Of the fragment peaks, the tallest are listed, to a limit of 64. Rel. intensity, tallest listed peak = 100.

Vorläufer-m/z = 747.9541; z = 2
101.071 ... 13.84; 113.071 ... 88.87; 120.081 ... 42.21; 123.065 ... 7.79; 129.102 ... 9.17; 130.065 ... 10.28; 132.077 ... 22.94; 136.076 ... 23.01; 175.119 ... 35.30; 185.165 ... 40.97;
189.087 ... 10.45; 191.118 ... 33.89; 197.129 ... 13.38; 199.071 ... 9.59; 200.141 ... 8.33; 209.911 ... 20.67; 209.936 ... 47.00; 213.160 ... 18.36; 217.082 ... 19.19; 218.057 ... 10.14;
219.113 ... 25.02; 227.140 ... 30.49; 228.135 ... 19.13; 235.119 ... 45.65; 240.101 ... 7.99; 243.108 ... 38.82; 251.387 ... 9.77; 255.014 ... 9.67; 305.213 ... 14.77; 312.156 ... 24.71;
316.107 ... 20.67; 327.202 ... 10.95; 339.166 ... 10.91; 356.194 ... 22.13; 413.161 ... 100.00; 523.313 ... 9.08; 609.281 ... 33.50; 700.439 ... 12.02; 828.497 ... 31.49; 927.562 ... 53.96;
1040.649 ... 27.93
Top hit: VLNQLVQADILLR (prob. 99%)
PTMs: none; Molecular formula: C67H119N19O19; Monoisotopic mass: 1493.8930 Da; Precursor mass error: +0.5 ppm; Intensity explained: 26%; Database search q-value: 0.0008; Residues whose order the peaks leave open: V1-L2, A8-L12
Identified fragments:
y1 175.119
y6 700.439
y7 828.497
y8 927.562
y9 1040.649
b2 213.160
b3 327.202
a2 185.165
internal-LNQ 356.194
imm Q 101.071

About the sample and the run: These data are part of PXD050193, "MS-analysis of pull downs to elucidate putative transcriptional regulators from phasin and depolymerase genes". Material from Cupriavidus necator H16 was analysed. Sample details: strain: Re2058/pCB113 (derived from H16); material: promoter pull-down eluate from crude protein extract; medium: mineral salts medium with canola oil and urea; treatment: promoter DNA pull-down. Proteolytic enzyme: trypsin. What were the spectra measured on? Q Exactive HF. Note that fragments of known charge are reported as if singly charged.